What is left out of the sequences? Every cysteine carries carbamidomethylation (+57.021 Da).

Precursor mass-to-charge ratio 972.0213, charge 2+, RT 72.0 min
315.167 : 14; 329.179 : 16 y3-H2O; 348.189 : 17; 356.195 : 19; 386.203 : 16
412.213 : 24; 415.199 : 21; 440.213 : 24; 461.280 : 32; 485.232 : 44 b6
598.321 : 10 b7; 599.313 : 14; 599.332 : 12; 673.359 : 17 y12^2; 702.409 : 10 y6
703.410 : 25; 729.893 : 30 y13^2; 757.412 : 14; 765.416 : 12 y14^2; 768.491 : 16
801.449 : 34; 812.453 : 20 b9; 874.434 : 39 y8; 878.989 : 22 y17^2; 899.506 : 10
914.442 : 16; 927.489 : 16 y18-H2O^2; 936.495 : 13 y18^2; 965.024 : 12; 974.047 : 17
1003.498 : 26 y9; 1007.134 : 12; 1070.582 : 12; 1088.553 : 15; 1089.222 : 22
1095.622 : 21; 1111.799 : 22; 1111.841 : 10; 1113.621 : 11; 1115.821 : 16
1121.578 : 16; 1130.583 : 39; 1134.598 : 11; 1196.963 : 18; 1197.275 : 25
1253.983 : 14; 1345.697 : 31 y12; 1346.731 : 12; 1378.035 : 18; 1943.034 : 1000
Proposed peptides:
1) AN[Deamidated]GVAAITIKEGDELLEAK, probability 90%
PTMs: deamidation on N2
Chemical formula: C84H143N21O31
Monoisotopic mass: 1942.0259 Da
Error: +1.1 ppm
Intensity explained: 16%
Cleavages seen: 9 of 18

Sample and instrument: The material is from Flavobacterium johnsoniae. The sample: medium: CYE medium. Enzymatic digestion was performed using trypsin. For these measurements the instrument was timsTOF Pro.